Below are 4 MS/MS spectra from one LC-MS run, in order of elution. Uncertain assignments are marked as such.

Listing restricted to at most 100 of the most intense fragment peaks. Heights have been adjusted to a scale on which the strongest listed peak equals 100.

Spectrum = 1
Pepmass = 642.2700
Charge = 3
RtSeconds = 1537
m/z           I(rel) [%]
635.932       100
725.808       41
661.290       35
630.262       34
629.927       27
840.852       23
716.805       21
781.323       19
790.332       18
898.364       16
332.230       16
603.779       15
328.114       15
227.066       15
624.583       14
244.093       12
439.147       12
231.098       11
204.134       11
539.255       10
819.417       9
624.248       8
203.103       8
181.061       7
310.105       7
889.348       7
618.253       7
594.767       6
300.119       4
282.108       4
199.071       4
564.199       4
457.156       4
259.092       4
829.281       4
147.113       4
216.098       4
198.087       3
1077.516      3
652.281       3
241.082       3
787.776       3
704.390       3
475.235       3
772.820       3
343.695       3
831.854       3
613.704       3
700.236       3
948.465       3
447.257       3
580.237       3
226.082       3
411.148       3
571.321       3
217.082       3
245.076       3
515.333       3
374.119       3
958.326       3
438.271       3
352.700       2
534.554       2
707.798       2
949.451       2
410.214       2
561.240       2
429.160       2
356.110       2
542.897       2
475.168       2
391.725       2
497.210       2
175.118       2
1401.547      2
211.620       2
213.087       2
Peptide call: QDTEEDEEEDEKDKGK at M+1 (90%)
Cleavages seen: 14 of 15
Order not fixed by the main ion series: E11-K12
Peak labels: y1 (147.113); y2 (204.134); y3 (332.230); y4 (447.257); y6 (704.390); y6²⁺ (352.700); y7 (819.417); y7²⁺ (410.214); y8 (948.465); y9 (1077.516); y9²⁺ (539.255); y10²⁺ (603.779); y11²⁺ (661.290); y12²⁺ (725.808); y13²⁺ (790.332); y14²⁺ (840.852); y15²⁺ (898.364); b2 (244.093); b15²⁺ (889.348); y6-H2O²⁺ (343.695); y10-H2O²⁺ (594.767); y11-H2O²⁺ (652.281); y12-H2O²⁺ (716.805); y13-H2O²⁺ (781.323); y14-H2O²⁺ (831.854); b2-H2O (226.082); b2-NH3 (227.066); b3-NH3 (328.114); b4-NH3 (457.156); b6-H2O (700.236); b7-H2O (829.281); b8-H2O (958.326); b13-H2O²⁺ (787.776); a2 (216.098); prec-H2O³⁺ (635.932); int(DT-H2O) (199.071); int(TE-CO) (203.103); int(TE-H2O) (213.087); int(DT) (217.082); int(TE) (231.098); int(EE-H2O) (241.082); int(ED) (245.076); int(EE) (259.092); int(EED-H2O) (356.110); int(EED) (374.119); int(DTEE) (475.168)

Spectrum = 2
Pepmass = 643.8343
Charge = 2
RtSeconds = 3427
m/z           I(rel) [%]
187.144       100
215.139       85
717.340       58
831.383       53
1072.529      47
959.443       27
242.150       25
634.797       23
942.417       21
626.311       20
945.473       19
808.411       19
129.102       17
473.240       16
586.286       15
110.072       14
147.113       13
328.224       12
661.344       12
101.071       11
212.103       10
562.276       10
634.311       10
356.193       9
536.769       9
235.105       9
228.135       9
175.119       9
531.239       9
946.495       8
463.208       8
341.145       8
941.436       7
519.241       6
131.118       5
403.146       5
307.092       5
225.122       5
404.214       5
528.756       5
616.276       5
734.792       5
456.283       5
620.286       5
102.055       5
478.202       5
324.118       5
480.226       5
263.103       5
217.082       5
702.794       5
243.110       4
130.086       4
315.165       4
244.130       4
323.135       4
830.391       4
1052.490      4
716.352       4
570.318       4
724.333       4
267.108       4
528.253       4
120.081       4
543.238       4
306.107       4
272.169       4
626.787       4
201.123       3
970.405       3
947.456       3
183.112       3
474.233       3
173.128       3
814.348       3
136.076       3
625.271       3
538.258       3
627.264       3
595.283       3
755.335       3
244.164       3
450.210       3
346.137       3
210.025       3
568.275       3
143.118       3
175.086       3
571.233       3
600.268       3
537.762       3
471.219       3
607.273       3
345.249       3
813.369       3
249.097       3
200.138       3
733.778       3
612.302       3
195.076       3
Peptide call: TIIQNPTDQQ(deam)K (60%); alternatively TIIQNPTDQ(deam)QK (35%)
Peak labels under the best match: y1 (147.113); y3 (404.214); y4 (519.241); y5 (620.286); y6 (717.340); y7 (831.383); y8 (959.443); y8²⁺ (480.226); y9 (1072.529); y9²⁺ (536.769); b2 (215.139); b3 (328.224); b4 (456.283); b5 (570.318); y1-H2O (129.102); y1-NH3 (130.086); y7-H2O (813.369); y8-H2O (941.436); y8-NH3 (942.417); y8-H2O²⁺ (471.219); y9-NH3²⁺ (528.253); a2 (187.144); int(NP) (212.103); int(TD) (217.082); int(IQ) (242.150); int(QN) (243.110); int(IQN) (356.193); int(PTDQQ(deam)) (571.233); imm. Q (101.071)

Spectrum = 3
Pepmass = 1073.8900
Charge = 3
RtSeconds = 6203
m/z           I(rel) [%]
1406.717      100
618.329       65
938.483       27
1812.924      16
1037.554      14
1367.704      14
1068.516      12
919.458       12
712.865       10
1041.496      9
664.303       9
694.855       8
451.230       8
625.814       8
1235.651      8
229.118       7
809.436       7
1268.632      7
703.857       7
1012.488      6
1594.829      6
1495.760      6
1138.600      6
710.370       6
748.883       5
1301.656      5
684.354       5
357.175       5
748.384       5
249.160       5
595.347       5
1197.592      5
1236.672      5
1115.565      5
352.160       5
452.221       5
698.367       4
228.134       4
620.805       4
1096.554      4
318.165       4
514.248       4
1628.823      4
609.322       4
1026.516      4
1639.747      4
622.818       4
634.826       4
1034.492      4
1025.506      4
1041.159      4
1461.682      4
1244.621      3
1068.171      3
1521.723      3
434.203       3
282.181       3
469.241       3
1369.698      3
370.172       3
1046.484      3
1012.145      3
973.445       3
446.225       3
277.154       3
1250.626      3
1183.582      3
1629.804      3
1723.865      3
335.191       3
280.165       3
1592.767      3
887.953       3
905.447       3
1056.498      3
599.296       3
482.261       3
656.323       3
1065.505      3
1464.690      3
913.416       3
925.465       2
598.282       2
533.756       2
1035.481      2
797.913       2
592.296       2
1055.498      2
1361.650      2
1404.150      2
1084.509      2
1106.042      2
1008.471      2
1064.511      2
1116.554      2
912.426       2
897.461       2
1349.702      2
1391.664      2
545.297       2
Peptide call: M(ox)SILKIHAREIFDSRGNPTVEVDLFTSK (90%)
Mass error: -8.6 ppm
Cleavages seen: 11 of 27
Order not fixed by the main ion series: M1-R15, T26-K28
Peak labels: y3 (335.191); y4 (482.261); y5 (595.347); y6 (710.370); y7 (809.436); y8 (938.483); y9 (1037.554); y10 (1138.600); y11 (1235.651); y11²⁺ (618.329); y12 (1349.702); y13 (1406.717); y13²⁺ (703.857); b24²⁺ (1369.698); y3-NH3 (318.165); y11-H2O²⁺ (609.322); y13-H2O²⁺ (694.855); y22-H2O²⁺ (1250.626); int(VE) (229.118); int(GNPT) (370.172)

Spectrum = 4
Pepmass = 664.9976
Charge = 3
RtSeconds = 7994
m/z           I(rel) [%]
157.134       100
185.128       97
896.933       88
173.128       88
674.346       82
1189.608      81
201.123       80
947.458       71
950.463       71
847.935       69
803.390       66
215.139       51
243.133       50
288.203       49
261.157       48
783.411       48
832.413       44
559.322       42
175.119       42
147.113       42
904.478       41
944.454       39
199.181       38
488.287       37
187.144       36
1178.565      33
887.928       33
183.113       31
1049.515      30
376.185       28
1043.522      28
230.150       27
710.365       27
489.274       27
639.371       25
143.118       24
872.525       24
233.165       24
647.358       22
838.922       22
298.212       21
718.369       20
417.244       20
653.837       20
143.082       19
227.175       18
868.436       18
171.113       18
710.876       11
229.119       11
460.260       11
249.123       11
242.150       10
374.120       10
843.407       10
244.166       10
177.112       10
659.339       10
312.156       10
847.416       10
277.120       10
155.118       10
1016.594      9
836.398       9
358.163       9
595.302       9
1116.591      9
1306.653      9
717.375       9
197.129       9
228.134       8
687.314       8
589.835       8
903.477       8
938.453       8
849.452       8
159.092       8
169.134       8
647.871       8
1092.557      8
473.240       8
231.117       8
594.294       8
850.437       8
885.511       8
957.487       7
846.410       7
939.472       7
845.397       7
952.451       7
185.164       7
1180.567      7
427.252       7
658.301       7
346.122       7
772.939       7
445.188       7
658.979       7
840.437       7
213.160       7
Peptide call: VTQ(deam)DELKEVFEDAAEIR (99%)
Mass error: +1.1 ppm
Cleavages seen: 16 of 16
Order not fixed by the main ion series: none
Peak labels: y1 (175.119); y2 (288.203); y3 (417.244); y4 (488.287); y5 (559.322); y6 (674.346); y7 (803.390); y8 (950.463); y9 (1049.515); y10 (1178.565); y11 (1306.653); y11²⁺ (653.837); y12²⁺ (710.365); y14²⁺ (832.413); y15²⁺ (896.933); y16²⁺ (947.458); b2 (201.123); b4 (445.188); b6 (687.314); b8 (944.454); b9 (1043.522); y15-H2O²⁺ (887.928); y16-H2O²⁺ (938.453); b2-H2O (183.113); b3-H2O (312.156); a2 (173.128); int(AA) (143.082); int(EL-CO) (215.139); int(EV) (229.119); int(EL) (243.133); int(FE-CO) (249.123); int(FE) (277.120); int(TQ(deam)D) (346.122); int(DEL) (358.163); int(Q(deam)DE) (374.120); int(EVF) (376.185)

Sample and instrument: This sample is of Homo sapiens origin. Recorded for this sample: material: glioblastoma cell line cells. How were the ions fragmented? By HCD.